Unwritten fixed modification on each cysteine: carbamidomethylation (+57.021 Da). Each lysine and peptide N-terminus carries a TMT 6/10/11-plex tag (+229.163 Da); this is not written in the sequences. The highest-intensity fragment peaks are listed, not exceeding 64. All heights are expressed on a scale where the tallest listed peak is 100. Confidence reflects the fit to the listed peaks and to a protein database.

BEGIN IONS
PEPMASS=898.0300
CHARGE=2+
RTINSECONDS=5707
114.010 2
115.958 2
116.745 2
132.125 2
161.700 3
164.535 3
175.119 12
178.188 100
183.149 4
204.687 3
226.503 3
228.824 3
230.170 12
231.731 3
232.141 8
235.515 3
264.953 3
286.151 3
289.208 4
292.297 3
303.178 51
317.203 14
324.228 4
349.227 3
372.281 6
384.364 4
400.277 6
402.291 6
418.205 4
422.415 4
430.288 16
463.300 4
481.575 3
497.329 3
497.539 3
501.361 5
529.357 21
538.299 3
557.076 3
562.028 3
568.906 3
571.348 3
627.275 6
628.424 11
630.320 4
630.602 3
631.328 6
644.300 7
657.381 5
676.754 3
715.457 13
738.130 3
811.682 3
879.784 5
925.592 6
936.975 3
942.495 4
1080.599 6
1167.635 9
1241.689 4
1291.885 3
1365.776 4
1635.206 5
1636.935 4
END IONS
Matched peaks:
175.119  y(1) +R
303.178  y(2) +Q
418.205  y(3) +N[+0.9840]
644.300  y(5) +PE
1080.599  y(9)
1167.635  y(10) +S
1365.776  y(12) +VV
317.203  b(1) +S
430.288  b(2) +I
529.357  b(3) +V
628.424  b(4) +V
715.457  b(5) +S
925.592  b(7) +PI
286.151  y(2)-NH3
627.275  y(5)-NH3
289.208  a(1)
402.291  a(2)
501.361  a(3)
324.228  internal-PIL
230.170  tag ion
Best match: SIVVSPILIPEN[+0.9840]QR (prob. 99%)
Mods: deamidation on N12
Monoisotopic mass: 1794.0454 Da
Intensity explained: 46%
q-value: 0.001
Taxon: Homo sapiens
Observed mass: 1794.045 Da
Order not fixed by the main ion series: P6-I7, P10-E11

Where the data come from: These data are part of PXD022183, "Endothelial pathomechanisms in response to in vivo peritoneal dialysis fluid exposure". In terms of species, the sample is from Homo sapiens. The proteins underwent trypsin digestion. For these measurements the instrument was Q Exactive and fragmentation was done by HCD.